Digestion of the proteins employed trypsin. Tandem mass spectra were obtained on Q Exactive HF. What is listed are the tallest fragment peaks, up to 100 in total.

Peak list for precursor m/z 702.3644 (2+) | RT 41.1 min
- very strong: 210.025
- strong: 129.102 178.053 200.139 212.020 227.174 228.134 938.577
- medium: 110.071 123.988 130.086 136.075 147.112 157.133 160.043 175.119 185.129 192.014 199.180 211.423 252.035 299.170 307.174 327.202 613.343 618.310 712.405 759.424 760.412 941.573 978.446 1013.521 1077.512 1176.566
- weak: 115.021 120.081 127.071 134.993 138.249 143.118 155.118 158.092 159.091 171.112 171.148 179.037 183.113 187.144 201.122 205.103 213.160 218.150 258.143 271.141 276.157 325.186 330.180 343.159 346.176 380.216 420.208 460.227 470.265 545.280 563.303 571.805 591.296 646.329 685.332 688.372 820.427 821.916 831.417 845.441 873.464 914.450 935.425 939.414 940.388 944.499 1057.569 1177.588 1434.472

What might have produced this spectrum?
NLVVM[Oxidation]NVNEVEK
Chance of being right: 0.99
Not ruled out: none close

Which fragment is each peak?
200.139 [a2], 129.102 [y1-H2O], 228.134 [b2], 147.112 [y1], 327.202 [b3], 1077.512 [y9], 978.446 [y8], 1013.521 [y9-CH4SO], 130.086 [y1-NH3], 618.310 [y5], 831.417 [y7], 914.450 [y8-CH4SO], 258.143 [y2-H2O], 276.157 [y2]

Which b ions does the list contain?
b2 and b3.